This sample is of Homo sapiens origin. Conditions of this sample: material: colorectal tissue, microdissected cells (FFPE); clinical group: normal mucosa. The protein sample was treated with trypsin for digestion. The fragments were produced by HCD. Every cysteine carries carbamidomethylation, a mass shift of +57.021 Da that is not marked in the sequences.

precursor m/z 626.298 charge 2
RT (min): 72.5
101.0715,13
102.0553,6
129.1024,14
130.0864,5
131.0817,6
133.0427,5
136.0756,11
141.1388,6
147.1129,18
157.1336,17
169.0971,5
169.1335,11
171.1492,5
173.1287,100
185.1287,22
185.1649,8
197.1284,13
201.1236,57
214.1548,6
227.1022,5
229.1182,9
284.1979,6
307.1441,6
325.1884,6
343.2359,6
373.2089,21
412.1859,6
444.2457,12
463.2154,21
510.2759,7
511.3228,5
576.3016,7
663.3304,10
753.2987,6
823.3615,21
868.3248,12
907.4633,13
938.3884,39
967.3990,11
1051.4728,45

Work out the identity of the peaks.
129.1024 (y(1)-18), 130.0864 (y(1)-17), 133.0427 (imm(C(cam))), 147.1129 (y(1)), 173.1287 (a(2)), 201.1236 (b(2)), 229.1182 (int(ID)), 412.1859 (y(7)(2+)), 463.2154 (y(4)), 576.3016 (y(5)), 663.3304 (y(6)), 823.3615 (y(7)), 938.3884 (y(8)), 1051.4728 (y(9))

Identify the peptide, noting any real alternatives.
TVIDCSISNDK, 0.99
Looks chimeric with: ALVVDNGSGMCK (2+), giving 185.1287 (b(2)), 284.1979 (b(3)), 307.1441 (y(2)), 753.2987 (y(7)), 868.3248 (y(8)), 967.3990 (y(9))